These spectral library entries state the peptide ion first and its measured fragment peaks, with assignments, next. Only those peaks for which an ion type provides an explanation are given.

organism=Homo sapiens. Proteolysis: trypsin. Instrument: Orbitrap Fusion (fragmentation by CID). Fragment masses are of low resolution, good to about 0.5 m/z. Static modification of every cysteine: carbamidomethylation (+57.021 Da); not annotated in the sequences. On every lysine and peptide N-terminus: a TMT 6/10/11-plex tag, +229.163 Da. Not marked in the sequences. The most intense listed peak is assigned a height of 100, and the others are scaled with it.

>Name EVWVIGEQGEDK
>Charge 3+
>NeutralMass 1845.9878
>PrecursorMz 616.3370
        m/z  Relative %         Ion
===================================
     376.23          75          y1
     491.28          50          y2
     496.14          32       y7 2+
     521.95          52       b7 2+
     552.74          24       y8 2+
     585.73          17       b8 2+
     620.25          24          y3
     677.27          60          y4
     678.27          27      y4 M+1
     743.29          44          b4
     805.29          17          y5
     856.46         100          b5
     857.43          23      b5 M+1
    1042.53          28          b7
    1043.58          19      b7 M+1
END
Match confidence: 99%